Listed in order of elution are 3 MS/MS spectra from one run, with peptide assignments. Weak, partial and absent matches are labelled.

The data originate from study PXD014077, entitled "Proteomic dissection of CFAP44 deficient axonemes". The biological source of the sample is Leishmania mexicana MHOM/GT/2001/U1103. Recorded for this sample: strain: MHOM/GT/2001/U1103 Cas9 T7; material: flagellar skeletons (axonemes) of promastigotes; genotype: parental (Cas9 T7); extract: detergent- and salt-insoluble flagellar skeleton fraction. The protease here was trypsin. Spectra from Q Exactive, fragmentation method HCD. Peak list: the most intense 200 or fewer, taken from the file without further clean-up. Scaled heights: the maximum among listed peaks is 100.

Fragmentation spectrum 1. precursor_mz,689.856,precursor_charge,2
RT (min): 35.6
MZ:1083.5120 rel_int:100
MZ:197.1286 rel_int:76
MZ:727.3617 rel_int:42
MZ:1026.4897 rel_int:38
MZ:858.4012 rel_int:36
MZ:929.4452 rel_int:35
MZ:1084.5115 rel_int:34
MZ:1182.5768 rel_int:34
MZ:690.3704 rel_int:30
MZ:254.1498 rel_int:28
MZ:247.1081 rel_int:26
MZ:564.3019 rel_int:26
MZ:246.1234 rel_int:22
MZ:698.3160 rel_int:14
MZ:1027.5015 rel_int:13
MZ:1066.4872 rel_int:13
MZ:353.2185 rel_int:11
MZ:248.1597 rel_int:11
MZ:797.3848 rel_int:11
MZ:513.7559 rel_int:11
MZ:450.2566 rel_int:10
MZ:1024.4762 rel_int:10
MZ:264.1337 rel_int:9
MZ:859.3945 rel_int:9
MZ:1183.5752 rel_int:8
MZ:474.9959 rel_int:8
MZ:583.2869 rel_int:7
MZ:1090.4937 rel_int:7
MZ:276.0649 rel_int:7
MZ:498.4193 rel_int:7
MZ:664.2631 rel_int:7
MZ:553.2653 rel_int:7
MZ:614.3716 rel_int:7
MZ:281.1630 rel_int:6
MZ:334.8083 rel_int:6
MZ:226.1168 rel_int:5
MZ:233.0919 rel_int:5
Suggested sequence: VPVGPAMYNTTTK (moderate)
Peak annotations:
b2 197.1286
internal GPA 226.1168
y2 248.1597
internal PVG 254.1498
b4 353.2185
y4 450.2566
y9(2+) 513.7559
y5 564.3019
y11-NH3(2+) 583.2869
y6 727.3617
y7 858.4012
b9 929.4452
y9 1026.4897
y9 iso1 1027.5015
y10-NH3 1066.4872
y10 1083.5120
y10 iso1 1084.5115
y11 1182.5768
y11 iso1 1183.5752

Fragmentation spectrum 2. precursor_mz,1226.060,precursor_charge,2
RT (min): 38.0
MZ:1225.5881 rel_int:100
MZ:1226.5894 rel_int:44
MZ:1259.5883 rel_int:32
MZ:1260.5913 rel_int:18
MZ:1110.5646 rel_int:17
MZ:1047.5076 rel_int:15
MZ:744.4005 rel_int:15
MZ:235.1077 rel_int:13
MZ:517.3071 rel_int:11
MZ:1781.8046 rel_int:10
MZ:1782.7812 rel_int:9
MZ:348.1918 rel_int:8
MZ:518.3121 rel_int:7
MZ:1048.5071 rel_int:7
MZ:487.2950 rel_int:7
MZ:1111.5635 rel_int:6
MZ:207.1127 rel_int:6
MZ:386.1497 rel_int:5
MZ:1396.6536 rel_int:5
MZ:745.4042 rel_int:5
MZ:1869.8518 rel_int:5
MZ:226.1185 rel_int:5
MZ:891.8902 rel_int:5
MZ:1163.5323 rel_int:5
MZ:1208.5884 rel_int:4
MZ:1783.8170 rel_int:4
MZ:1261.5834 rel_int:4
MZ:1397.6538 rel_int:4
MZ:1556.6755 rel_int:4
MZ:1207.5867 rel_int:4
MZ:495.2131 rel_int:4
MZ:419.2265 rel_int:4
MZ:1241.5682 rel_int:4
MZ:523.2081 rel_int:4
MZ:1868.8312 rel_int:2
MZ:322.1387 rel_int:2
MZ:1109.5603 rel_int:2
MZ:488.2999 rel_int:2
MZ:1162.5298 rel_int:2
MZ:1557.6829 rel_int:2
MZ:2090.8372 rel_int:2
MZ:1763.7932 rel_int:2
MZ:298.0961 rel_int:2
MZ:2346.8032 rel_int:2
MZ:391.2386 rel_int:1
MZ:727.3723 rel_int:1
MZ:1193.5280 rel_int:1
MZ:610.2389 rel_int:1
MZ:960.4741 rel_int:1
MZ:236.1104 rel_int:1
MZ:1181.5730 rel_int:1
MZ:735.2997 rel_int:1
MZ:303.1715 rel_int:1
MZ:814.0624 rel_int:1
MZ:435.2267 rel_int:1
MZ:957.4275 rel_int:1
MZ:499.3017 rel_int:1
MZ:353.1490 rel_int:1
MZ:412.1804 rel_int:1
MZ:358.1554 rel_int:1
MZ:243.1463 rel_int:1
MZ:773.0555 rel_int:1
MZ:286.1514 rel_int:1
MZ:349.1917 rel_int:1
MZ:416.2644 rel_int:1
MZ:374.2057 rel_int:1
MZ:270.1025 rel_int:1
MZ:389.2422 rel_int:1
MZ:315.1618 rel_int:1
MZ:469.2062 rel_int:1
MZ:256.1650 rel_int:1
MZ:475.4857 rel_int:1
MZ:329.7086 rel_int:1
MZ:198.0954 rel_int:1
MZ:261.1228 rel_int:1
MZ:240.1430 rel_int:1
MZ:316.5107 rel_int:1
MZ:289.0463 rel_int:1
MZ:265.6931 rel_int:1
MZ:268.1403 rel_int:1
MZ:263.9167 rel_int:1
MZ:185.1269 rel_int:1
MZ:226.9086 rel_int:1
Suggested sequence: YALAYSPQC(cam)HPDSTDQEALQR isolated at M+1 (very strong)
Modifications: carbamidomethylation on C9; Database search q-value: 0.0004; Species: Leishmania mexicana
Peak annotations:
internal AL 185.1269
a2 207.1127
internal PQ 226.1185
b2 235.1077
b2 iso1 236.1104
internal ALA 256.1650
internal C(cam)H-CO 270.1025
y2-NH3 286.1514
internal C(cam)H 298.0961
y2 303.1715
internal AYS 322.1387
b3 348.1918
b3 iso1 349.1917
internal PQC(cam) 386.1497
y3 416.2644
b4 419.2265
internal LAYS 435.2267
y4 487.2950
y4 iso1 488.2999
internal PQC(cam)H 523.2081
y6-NH3 727.3723
y6 744.4005
y6 iso1 745.4042
y8 960.4741
y9 1047.5076
y9 iso1 1048.5071
y10 1162.5298
y10 iso1 1163.5323
y11-H2O 1241.5682
y11 1259.5883
y11 iso1 1260.5913
y12 1396.6536
y12 iso1 1397.6538
y13 1556.6755
y13 iso1 1557.6829
y15-H2O 1763.7932
y15 1781.8046
y16 1868.8312

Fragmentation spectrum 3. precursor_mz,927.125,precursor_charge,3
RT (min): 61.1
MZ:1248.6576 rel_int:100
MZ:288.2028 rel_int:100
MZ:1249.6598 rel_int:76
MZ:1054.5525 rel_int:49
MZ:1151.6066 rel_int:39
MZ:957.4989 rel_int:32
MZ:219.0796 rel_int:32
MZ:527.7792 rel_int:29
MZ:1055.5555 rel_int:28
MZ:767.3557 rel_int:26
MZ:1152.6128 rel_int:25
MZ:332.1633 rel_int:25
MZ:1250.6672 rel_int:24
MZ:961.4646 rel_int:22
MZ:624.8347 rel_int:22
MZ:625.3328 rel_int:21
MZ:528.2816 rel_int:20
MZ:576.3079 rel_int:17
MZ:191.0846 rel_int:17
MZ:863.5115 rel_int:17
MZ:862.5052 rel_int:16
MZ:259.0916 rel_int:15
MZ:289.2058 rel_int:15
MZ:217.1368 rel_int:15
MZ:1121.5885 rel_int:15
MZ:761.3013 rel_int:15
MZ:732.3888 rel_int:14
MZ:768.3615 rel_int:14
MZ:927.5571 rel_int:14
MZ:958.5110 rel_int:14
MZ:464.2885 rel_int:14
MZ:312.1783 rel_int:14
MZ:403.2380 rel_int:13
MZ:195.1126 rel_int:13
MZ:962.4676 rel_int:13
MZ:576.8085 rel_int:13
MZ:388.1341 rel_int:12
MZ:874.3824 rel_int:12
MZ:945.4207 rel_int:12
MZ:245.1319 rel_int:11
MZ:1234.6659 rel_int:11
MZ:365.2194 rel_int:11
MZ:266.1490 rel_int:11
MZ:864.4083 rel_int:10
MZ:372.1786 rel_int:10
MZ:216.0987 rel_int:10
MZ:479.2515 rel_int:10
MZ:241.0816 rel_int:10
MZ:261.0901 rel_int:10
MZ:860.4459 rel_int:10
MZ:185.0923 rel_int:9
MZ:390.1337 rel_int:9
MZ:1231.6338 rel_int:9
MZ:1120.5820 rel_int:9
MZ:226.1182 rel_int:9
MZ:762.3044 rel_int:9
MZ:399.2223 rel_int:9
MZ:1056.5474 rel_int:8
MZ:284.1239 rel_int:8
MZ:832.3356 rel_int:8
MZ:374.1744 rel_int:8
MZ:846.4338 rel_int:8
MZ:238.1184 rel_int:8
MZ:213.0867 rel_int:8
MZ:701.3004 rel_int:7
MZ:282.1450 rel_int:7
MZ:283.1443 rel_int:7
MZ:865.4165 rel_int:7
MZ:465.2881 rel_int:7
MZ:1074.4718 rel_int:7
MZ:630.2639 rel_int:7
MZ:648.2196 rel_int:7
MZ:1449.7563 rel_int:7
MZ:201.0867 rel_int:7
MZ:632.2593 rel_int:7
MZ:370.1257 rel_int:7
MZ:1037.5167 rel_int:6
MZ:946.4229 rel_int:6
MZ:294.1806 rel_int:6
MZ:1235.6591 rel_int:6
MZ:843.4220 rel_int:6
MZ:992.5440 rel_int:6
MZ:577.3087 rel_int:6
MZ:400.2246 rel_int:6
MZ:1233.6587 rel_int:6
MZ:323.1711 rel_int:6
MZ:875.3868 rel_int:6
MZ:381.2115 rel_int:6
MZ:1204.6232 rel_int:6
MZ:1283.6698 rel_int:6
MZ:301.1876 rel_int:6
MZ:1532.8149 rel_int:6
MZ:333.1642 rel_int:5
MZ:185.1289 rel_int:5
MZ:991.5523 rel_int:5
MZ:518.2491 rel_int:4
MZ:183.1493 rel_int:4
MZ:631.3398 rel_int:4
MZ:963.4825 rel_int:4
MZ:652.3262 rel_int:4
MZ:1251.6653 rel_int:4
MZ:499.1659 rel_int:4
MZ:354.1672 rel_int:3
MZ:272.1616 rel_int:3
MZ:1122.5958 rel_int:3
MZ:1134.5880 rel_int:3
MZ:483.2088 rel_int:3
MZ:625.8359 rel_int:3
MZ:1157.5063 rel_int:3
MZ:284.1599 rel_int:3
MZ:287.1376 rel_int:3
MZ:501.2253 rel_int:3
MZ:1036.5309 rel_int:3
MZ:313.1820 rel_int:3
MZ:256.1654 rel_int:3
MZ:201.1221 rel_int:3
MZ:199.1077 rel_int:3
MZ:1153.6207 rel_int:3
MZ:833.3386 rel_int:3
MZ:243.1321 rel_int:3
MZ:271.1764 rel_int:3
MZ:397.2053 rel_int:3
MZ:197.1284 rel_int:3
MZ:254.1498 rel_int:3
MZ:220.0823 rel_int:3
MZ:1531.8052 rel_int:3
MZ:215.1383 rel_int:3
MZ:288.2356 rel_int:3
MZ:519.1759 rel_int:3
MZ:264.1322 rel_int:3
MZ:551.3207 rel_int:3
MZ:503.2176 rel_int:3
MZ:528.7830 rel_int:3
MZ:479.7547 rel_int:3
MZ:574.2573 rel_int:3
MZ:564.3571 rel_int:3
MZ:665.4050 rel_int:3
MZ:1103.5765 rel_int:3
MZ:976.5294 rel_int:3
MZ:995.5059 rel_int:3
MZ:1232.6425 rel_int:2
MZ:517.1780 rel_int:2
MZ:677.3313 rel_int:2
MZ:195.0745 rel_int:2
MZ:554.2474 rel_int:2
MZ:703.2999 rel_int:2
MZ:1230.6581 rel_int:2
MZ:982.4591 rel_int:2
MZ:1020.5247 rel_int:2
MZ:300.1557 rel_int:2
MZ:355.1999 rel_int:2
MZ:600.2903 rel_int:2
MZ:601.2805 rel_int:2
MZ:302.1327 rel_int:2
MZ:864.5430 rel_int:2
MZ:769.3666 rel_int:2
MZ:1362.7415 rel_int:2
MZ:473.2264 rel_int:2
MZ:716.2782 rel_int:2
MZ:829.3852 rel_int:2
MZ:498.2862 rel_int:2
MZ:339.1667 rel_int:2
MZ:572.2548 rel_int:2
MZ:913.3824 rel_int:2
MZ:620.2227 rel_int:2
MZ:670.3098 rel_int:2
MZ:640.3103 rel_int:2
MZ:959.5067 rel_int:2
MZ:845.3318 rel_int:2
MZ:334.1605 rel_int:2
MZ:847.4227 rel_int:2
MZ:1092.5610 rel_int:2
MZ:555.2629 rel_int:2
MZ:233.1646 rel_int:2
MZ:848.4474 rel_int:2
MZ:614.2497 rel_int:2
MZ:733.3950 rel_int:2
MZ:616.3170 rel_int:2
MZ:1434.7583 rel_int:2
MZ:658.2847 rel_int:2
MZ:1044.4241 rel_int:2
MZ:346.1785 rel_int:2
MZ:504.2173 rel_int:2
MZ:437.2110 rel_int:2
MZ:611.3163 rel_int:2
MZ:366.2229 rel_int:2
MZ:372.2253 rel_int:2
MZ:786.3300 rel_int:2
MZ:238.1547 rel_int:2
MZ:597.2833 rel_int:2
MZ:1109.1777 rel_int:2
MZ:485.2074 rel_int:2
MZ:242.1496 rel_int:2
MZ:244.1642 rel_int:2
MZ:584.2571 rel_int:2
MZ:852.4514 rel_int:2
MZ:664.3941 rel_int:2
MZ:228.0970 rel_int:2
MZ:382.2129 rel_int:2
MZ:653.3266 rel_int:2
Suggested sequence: IMEEEELAETAPSVPPPPQTIDDLR isolated at M+2 (very strong)
Modifications: none; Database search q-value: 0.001; Species: Leishmania mexicana
Peak annotations:
internal PS 185.0923
internal LA 185.1289
internal PP 195.1126
internal VP 197.1284
internal AE 201.0867
internal TI 215.1383
a2 217.1368
internal PQ 226.1182
internal EE-H2O 241.0816
internal EL 243.1321
b2 245.1319
internal EE 259.0916
internal ME 261.0901
internal PSV-H2O 266.1490
y2-NH3 271.1764
internal AET-H2O 284.1239
internal PSV 284.1599
y2 288.2028
y2 iso1 289.2058
internal VPP 294.1806
internal AET 302.1327
internal PPQ 323.1711
a3 346.1785
internal EEL-H2O 354.1672
internal APSV 355.1999
internal EEE-H2O 370.1257
internal EEL 372.1786
b3 374.1744
internal PSVP 381.2115
internal PSVP iso1 382.2129
internal EEE 388.1341
internal MEE 390.1337
y8(2+) 479.2515
y8(2+) iso1 479.7547
b4-H2O 485.2074
y4-NH3 501.2253
b4 503.2176
b4 iso1 504.2173
internal EEEE 517.1780
internal MEEE 519.1759
y9(2+) 527.7792
y9(2+) iso1 528.2816
y9(2+) iso2 528.7830
y10(2+) 576.3079
y10(2+) iso1 576.8085
y10(2+) iso2 577.3087
b5-H2O 614.2497
y11-NH3(2+) 616.3170
y11(2+) 624.8347
y11(2+) iso1 625.3328
y11(2+) iso2 625.8359
y5 631.3398
b5 632.2593
internal PPQTID 652.3262
internal PPQTID iso1 653.3266
y6 732.3888
y6 iso1 733.3950
b6 761.3013
b6 iso1 762.3044
y7-NH3 843.4220
y16(2+) 852.4514
y7 860.4459
b7 874.3824
b7 iso1 875.3868
b8 945.4207
b8 iso1 946.4229
y8 957.4989
y9-NH3 1037.5167
y9 1054.5525
y9 iso1 1055.5555
b9 1074.4718
y10-NH3 1134.5880
y10 1151.6066
y10 iso1 1152.6128
y10 iso2 1153.6207
b10-H2O 1157.5063
y11-H2O 1230.6581
y11-NH3 1231.6338
y11-NH3 iso1 1232.6425
y11 1248.6576
y11 iso1 1249.6598
y11 iso2 1250.6672
y11 iso3 1251.6653
y13 1434.7583
y14 1531.8052
y14 iso1 1532.8149